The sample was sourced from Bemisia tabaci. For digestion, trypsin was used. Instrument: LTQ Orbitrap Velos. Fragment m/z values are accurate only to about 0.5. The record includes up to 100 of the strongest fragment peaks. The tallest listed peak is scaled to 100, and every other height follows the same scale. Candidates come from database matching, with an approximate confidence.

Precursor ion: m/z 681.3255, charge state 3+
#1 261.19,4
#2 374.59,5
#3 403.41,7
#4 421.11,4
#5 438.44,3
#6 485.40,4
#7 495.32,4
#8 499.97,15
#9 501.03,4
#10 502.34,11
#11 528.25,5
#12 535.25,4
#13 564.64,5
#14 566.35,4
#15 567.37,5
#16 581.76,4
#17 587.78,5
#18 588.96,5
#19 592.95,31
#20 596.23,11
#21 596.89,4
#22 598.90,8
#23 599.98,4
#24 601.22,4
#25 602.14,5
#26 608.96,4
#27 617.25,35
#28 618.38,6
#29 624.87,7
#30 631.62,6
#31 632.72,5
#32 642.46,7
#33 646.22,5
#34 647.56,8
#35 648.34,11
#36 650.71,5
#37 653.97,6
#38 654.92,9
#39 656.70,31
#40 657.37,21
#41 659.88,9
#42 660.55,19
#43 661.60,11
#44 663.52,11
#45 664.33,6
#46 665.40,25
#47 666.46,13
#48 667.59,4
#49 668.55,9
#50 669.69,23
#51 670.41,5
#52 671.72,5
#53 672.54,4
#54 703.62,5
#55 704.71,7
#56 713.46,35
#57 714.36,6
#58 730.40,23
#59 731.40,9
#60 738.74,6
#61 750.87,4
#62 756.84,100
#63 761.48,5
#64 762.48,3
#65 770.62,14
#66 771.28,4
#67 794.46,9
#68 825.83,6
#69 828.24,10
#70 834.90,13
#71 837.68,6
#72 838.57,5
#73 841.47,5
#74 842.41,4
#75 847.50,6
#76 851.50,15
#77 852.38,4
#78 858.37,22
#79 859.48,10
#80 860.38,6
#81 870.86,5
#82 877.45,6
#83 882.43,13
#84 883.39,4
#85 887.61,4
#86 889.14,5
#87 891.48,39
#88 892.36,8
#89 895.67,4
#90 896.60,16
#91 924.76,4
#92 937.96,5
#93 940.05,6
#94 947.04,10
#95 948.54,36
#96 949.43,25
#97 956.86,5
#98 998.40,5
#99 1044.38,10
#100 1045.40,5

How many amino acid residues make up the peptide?
A total of 18 residues.

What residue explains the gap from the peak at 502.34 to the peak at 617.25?
Delta = 114.91; match: aspartate (D) (residue mass 115.03).

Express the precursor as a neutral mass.
Mass (neutral) 2040.955 Da, computed as (m/z − 1.00728) × 3.

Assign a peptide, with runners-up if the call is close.
* KHNDAVGEM(+15.99)GEQIDQLNK [99%]

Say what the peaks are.
b16^2 891.48
b17^2 948.54
b13^2 713.46
y5 617.25
b11^2 592.95
b12^2 656.70
b6 665.40
y6 730.40
y7 858.37
b8 851.50
b9^2 499.97
b15^2 834.90
b16-18^2 882.43
b6 iso1 666.46
y10^2 596.23
y4 502.34
y9 1044.38
y7 iso1 859.48
y6 iso1 731.40
y5 iso1 618.38
y9 iso1 1045.40
b9 998.40
b4 495.32
b5 566.35
b8 iso1 852.38
y2 261.19